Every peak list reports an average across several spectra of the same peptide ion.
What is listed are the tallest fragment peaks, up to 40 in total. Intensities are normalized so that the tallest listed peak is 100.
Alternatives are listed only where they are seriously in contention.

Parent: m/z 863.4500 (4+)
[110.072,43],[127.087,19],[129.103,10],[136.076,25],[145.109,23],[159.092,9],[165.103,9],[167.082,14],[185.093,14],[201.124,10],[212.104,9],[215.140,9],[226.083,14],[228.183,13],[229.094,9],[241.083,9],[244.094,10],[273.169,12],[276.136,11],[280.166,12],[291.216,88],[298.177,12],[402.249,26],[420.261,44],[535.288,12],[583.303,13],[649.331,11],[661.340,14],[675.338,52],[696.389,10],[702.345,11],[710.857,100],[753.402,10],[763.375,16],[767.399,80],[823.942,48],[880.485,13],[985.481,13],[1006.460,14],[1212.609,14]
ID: [iTRAQ4plex]-QFYLSSDINHAIIIPSIIFQNENNDEK[iTRAQ4plex] (99%)
Mods: an iTRAQ 4-plex tag on the N-terminus and an iTRAQ 4-plex tag on K27; Formula: C150[13C]6H240N38[15N]2O48; Bond coverage: 16 of 26
Labelled peaks: 710.857 b11++ | 291.216 y1 | 767.399 b12++ | 675.338 b10++ | 823.942 b13++ | 420.261 y2 | 110.072 imm(H) | 402.249 y2-H2O | 136.076 imm(Y) | 145.109 whole tag | 763.375 y5 | 185.093 internal-PS | 1006.460 y7 | 167.082 internal-PS-H2O | 1212.609 b9 | 226.083 internal-NE-H2O | 880.485 b14++ | 985.481 b7 | 583.303 b3 | 535.288 y3 | 280.166 internal-IPS-H2O | 298.177 internal-IPS | 273.169 b1 | 276.136 internal-FQ | 649.331 y4 | 702.345 b11-NH3++ | 696.389 b4 | 201.124 internal-LS | 244.094 internal-NE | 229.094 internal-NN

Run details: Species: Plasmodium falciparum. Precursors were fragmented using HCD.